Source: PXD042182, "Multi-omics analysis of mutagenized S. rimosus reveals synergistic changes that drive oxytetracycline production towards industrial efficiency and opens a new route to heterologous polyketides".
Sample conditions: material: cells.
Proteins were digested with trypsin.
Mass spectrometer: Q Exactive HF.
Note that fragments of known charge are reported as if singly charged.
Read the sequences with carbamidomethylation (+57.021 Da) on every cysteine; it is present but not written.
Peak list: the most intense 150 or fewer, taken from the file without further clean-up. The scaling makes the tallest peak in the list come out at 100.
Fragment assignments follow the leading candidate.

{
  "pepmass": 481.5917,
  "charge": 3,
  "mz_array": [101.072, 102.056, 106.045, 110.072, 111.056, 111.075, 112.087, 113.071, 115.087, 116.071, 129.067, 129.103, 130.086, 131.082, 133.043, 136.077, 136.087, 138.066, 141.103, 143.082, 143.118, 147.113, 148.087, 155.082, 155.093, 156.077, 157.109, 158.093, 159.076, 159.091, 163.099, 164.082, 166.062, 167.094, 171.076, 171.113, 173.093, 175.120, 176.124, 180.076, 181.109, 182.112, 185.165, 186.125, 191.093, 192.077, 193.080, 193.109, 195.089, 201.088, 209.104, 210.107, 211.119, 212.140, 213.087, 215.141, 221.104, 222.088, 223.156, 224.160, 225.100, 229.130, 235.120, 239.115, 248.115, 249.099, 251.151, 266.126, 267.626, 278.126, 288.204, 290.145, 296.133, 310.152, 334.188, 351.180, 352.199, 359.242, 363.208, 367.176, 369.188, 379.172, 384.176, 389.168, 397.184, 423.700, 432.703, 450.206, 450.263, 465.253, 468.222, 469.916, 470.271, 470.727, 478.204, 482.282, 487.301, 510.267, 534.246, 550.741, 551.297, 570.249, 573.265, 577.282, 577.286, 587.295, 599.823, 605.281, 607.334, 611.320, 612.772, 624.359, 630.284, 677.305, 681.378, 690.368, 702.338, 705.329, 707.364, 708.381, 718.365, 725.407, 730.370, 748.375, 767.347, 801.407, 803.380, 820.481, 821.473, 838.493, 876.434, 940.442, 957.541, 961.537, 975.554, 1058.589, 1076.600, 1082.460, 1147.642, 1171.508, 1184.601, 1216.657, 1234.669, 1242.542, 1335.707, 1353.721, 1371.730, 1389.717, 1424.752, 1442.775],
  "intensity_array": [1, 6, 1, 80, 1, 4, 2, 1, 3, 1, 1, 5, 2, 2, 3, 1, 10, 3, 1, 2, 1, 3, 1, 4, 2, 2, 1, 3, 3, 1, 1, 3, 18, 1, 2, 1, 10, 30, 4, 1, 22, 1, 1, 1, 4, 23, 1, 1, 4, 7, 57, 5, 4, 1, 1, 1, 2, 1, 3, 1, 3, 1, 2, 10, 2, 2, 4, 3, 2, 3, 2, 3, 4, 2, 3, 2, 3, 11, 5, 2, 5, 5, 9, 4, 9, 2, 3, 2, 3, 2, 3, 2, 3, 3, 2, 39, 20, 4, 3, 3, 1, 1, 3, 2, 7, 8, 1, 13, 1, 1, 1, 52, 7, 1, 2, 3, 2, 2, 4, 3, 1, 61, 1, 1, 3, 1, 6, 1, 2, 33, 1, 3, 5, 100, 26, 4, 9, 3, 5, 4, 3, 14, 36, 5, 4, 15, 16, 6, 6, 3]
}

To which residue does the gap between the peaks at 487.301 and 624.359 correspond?
The residue matching the gap of 137.058 is histidine (H), residue mass 137.059.

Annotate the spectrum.
y(1) (175.120), y(2) (288.204), y(3) (359.242), y(4) (487.301), y(5) (624.359), y(6) (725.407), y(6)^2 (363.208), y(7) (838.493), y(8) (975.554), y(9) (1076.600), y(10) (1147.642), y(11) (1234.669), y(12) (1371.730), b(2) (209.104), b(3) (296.133), b(4) (367.176), b(5) (468.222), b(6) (605.281), b(7) (718.365), y(1)-H2O (157.109), y(1)-NH3 (158.093), y(4)-NH3 (470.271), y(5)-NH3 (607.334), y(6)-NH3 (708.381), y(7)-H2O (820.481), y(7)-NH3 (821.473), y(8)-H2O (957.541), y(9)-H2O (1058.589), y(11)-H2O (1216.657), y(12)-H2O (1353.721), b(2)-H2O (191.093), b(3)-H2O (278.126), b(5)-H2O (450.206), b(8)-H2O (801.407), a(2) (181.109), a(6) (577.286), a(7) (690.368), precursor (1442.775), int(SA-CO) (131.082), int(AT-H2O) (155.082), int(SA) (159.076), int(AT) (173.093), int(TH-CO) (211.119), int(LT) (215.141), int(TH-H2O) (221.104), int(HL-CO) (223.156), int(HS) (225.100), int(TH) (239.115), int(HL) (251.151), int(HQ) (266.126), int(ATH) (310.152), int(THL-H2O) (334.188), int(THL) (352.199), int(HSAT) (397.184), imm(Q) (101.072), imm(H) (110.072), imm(R-NH3) (112.087), imm(H) iso1 (111.075), y(1) iso1 (176.124), a(2) iso1 (182.112), b(2) iso1 (210.107), int(HL-CO) iso1 (224.160)

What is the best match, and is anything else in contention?
AHSATHLTHQALR (99%)

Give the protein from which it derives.
Alanine--tRNA ligase (alaS2, A0ABY3ZA84), residues 572 to 584.

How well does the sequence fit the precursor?
Taking 481.5919 as the calculated m/z, the error equals -0.4 ppm.